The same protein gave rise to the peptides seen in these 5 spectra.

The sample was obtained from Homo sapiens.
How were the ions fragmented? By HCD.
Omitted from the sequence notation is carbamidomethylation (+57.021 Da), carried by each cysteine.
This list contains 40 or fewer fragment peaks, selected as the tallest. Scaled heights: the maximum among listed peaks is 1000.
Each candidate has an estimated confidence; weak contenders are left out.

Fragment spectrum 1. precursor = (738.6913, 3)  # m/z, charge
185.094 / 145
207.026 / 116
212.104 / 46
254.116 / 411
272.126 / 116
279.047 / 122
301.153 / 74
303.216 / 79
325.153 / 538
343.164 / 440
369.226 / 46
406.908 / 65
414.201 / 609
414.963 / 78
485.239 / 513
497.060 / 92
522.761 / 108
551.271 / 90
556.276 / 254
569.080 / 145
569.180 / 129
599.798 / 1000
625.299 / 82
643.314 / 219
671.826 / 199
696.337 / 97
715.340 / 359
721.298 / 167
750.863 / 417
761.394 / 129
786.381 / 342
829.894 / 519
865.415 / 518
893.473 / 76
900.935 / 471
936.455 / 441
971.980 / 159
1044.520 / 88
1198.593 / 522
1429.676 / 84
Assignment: [Acetyl]-AASAAAASAASGSPGPGEGSAGGEKR
Assignment confidence: firm, 99%
Alternative assignments: none
Ions assigned: 303.216 [y2], 761.394 [y8], 1044.520 [y11], 522.761 [y11 2+], 551.271 [y12 2+], 1198.593 [y13], 599.798 [y13 2+], 671.826 [y15 2+], 1429.676 [y16], 715.340 [y16 2+], 750.863 [y17 2+], 786.381 [y18 2+], 829.894 [y19 2+], 865.415 [y20 2+], 900.935 [y21 2+], 936.455 [y22 2+], 971.980 [y23 2+], 185.094 [b2], 272.126 [b3], 343.164 [b4], 414.201 [b5], 485.239 [b6], 556.276 [b7], 643.314 [b8], 254.116 [b3-H2O], 325.153 [b4-H2O], 625.299 [b8-H2O], 696.337 [b9-H2O], 212.104 [internal-GPG], 301.153 [internal-ASAA]

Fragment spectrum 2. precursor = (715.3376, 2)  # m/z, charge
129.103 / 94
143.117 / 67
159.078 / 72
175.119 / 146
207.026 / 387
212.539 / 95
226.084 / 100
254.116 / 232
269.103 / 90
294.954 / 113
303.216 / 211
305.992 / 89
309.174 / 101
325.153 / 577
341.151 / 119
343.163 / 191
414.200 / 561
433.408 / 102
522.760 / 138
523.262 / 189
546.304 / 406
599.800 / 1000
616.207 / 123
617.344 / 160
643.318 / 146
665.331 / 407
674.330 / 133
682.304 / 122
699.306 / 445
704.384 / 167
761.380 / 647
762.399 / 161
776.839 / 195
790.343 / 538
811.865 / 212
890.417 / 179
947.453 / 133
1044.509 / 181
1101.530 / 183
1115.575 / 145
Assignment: SGSPGPGEGSAGGEKR
Assignment confidence: good, 90%
Alternative assignments: none
Ions assigned: 175.119 [y1], 303.216 [y2], 546.304 [y5], 617.344 [y6], 761.380 [y8], 890.417 [y9], 947.453 [y10], 1044.509 [y11], 522.760 [y11 2+], 1101.530 [y12], 599.800 [y13 2+], 643.318 [y14 2+]

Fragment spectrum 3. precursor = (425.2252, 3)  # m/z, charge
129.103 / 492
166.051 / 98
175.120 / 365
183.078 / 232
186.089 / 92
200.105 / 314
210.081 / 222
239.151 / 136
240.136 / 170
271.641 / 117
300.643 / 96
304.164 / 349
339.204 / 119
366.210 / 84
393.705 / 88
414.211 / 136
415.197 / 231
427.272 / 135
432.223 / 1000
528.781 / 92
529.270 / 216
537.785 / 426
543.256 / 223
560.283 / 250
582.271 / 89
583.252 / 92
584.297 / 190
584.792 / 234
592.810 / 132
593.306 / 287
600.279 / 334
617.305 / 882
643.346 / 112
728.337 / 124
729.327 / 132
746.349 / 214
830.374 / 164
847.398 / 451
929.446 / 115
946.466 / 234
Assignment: AQKVTEGQQER
Assignment confidence: firm, 99%
Alternative assignments: none
Ions assigned: 175.120 [y1], 304.164 [y2], 432.223 [y3], 560.283 [y4], 617.305 [y5], 746.349 [y6], 847.398 [y7], 946.466 [y8], 537.785 [y9 2+], 200.105 [b2], 427.272 [b4], 414.211 [y3-H2O], 415.197 [y3-NH3], 543.256 [y4-NH3], 271.641 [y4-H2O 2+], 600.279 [y5-NH3], 300.643 [y5-NH3 2+], 728.337 [y6-H2O], 729.327 [y6-NH3], 830.374 [y7-NH3], 929.446 [y8-NH3], 528.781 [y9-H2O 2+], 529.270 [y9-NH3 2+], 592.810 [y10-H2O 2+], 593.306 [y10-NH3 2+], 183.078 [b2-NH3], 186.089 [internal-GQ]

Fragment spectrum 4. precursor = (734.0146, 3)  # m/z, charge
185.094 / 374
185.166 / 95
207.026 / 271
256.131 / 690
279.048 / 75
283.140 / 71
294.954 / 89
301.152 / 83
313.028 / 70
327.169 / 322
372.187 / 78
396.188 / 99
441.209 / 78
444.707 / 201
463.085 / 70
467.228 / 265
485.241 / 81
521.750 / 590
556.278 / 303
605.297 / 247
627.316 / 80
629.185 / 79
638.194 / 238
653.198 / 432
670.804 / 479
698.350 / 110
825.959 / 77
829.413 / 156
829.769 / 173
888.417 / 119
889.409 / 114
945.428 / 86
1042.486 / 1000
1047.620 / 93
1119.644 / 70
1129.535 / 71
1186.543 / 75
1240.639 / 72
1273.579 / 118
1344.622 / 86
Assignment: [Acetyl]-AAAASAAAASAASGSPGPGEGSAGGEK
Assignment confidence: firm, 99%
Alternative assignments: none
Ions assigned: 605.297 [y7], 888.417 [y10], 444.707 [y10 2+], 945.428 [y11], 1042.486 [y12], 521.750 [y12 2+], 1129.535 [y13], 1186.543 [y14], 1273.579 [y15], 1344.622 [y16], 185.094 [b2], 256.131 [b3], 327.169 [b4], 485.241 [b6], 556.278 [b7], 627.316 [b8], 698.350 [b9], 372.187 [y4-H2O], 396.188 [b5-H2O], 467.228 [b6-H2O], 301.152 [internal-AAAS]

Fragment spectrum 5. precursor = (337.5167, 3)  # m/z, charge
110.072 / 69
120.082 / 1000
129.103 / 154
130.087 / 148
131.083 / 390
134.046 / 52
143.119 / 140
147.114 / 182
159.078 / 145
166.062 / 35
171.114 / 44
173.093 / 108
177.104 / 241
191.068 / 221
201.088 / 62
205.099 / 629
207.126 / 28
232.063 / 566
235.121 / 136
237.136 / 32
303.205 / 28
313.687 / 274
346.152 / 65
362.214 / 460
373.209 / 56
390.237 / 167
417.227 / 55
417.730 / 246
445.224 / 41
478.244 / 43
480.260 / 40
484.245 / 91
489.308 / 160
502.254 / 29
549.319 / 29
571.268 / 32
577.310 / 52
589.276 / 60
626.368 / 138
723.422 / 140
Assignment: SAEPHVSGVK
Assignment confidence: firm, 99%
Alternative assignments: none
Ions assigned: 147.114 [y1], 303.205 [y3], 390.237 [y4], 489.308 [y5], 626.368 [y6], 313.687 [y6 2+], 723.422 [y7], 362.214 [y7 2+], 159.078 [b2], 129.103 [y1-H2O], 130.087 [y1-NH3], 373.209 [y4-NH3], 417.730 [y8-H2O 2+], 131.083 [a2], 478.244 [internal-PHVSG], 577.310 [internal-PHVSGV], 110.072 [immonium H]

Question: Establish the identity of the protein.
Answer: Transcription intermediary factor 1-beta (TRIM28, Q13263).

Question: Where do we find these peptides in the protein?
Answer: AAAASAAAASAASGSPGPGEGSAGGEK (5-31), AASAAAASAASGSPGPGEGSAGGEKR (7-32), SGSPGPGEGSAGGEKR (17-32), AQKVTEGQQER (317-327), SAEPHVSGVK (460-469).

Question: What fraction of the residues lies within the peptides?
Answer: 6% of the sequence (49 out of 835 residues).